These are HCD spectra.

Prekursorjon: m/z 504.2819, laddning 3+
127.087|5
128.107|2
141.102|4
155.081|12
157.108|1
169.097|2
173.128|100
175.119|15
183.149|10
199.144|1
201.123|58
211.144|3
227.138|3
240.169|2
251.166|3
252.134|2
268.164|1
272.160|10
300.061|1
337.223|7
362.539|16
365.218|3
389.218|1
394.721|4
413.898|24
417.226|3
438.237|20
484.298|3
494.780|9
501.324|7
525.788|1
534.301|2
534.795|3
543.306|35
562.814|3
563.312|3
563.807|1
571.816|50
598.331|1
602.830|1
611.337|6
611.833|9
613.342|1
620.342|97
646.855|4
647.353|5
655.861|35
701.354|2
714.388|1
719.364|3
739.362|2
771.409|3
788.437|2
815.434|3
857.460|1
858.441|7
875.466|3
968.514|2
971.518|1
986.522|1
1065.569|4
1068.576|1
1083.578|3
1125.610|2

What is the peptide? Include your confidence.
SLAPGPISGTEGLRR
Confidence: very strong, 99%

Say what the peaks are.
{"internal PG-CO": 127.087, "internal AP-CO": 141.102, "internal PG": 155.081, "y1-H2O": 157.108, "internal AP": 169.097, "a2": 173.128, "y1": 175.119, "internal PI-CO": 183.149, "b2": 201.123, "internal PI": 211.144, "y4++": 251.166, "internal PGP": 252.134, "internal GPI": 268.164, "b3": 272.160, "internal PGPI": 365.218, "y7++": 394.721, "y12+++": 413.898, "y8++": 438.237, "y4-NH3": 484.298, "y9++": 494.780, "y4": 501.324, "y10-H2O++": 534.301, "y10-NH3++": 534.795, "y10++": 543.306, "y11-H2O++": 562.814, "y11-H2O++ M+1": 563.312, "y11++": 571.816, "y12-H2O++": 611.337, "y12-NH3++": 611.833, "y5-NH3": 613.342, "y12++": 620.342, "y13-H2O++": 646.855, "y13-NH3++": 647.353, "y13++": 655.861, "y6-NH3": 714.388, "y7-NH3": 771.409, "y7": 788.437, "y8-H2O": 857.460, "y8-NH3": 858.441, "y8": 875.466, "y9-NH3": 971.518, "y10-NH3": 1068.576}